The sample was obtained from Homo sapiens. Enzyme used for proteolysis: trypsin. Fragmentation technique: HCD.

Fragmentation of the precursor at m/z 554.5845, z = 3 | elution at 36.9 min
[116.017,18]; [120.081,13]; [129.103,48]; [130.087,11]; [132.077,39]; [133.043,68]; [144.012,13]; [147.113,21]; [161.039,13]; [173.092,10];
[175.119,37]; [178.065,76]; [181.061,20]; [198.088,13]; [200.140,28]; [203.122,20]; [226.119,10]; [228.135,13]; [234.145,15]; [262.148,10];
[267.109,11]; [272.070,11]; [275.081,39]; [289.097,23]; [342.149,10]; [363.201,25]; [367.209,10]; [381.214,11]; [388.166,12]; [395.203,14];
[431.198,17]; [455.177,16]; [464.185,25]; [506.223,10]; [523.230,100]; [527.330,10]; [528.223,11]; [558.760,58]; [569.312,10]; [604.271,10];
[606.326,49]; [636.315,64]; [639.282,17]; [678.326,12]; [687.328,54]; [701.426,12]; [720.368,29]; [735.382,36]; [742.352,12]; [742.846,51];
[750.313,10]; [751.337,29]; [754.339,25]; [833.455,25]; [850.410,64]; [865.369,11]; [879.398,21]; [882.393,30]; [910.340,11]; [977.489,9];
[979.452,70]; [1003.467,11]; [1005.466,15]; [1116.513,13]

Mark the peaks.
y1 +R = 175.119 | y3 +TS = 363.201 | y4 +C[Carbamidomethyl] = 523.230 | y5 +I = 636.315 | y6 +V = 735.382 | y7 +D = 850.410 | y8 +E = 979.452 | y9 +H = 1116.513 | y9^2+ = 558.760 | y12^2+ +GSL = 687.328 | b2 +C[Carbamidomethyl]Q = 289.097 | b6^2+ = 342.149 | b8^2+ +ED = 464.185 | y12-H2O^2+ = 678.326 | y13-H2O^2+ = 742.352 | y13-NH3^2+ = 742.846 | b2-NH3 = 272.070 | b5-H2O = 528.223 | b8-NH3 = 910.340 | b8-H2O^2+ = 455.177 | a1 = 133.043 | internal HE = 267.109 | internal GSLH = 395.203

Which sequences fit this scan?
1) C[Carbamidomethyl]QGSLHEDVIC[Carbamidomethyl]TSR (prob. 0.99)

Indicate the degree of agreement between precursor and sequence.
Theoretical m/z = 554.5839, thus error = +1.2 ppm.

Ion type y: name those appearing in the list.
y1, y3, y4, y5, y6, y7, y8, y9 and y12.

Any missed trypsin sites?
No missed sites.